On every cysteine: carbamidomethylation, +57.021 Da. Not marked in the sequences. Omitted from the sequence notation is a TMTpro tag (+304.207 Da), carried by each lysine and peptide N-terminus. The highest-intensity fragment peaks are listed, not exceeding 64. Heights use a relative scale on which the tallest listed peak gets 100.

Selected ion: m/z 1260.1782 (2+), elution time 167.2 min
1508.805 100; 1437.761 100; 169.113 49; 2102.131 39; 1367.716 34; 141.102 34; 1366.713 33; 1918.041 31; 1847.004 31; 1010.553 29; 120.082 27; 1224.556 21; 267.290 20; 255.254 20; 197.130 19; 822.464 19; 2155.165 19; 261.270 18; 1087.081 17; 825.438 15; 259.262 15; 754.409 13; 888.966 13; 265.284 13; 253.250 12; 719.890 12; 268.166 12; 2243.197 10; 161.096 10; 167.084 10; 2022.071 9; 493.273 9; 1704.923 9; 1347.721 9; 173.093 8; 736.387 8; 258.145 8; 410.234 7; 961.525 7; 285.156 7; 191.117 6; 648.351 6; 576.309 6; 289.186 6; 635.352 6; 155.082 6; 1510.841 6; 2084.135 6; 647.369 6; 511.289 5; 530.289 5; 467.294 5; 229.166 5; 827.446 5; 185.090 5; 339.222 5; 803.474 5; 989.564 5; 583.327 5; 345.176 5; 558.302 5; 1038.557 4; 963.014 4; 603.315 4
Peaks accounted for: 1508.805 = b13, 1437.761 = b12, 2102.131 = b20-H2O, 1367.716 = b11+i, 1366.713 = b11, 1918.041 = b18, 1847.004 = b17, 120.082 = imm(F), 822.464 = b5, 268.166 = APV internal, 1704.923 = b15, 258.145 = y3, 285.156 = AAAA internal, 511.289 = PVAAAT internal, 345.176 = AATT internal
Putative peptide: AFLADPSAFAAAAPVAAATTAAPAA (low)
Measured neutral mass: 2518.342 Da

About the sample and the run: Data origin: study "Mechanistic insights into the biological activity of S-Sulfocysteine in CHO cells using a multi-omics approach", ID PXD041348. Organism: Cricetulus griseus. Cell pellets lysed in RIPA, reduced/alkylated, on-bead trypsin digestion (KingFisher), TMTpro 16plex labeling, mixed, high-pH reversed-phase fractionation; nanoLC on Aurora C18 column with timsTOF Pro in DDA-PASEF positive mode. Conditions of this sample: run type: fraction series; strain: CHO-K1 GS; material: cells; extract: tryptic peptides, high pH reversed-phase fraction; fraction: fraction 4. Cleaved with trypsin. Spectra from timsTOF Pro.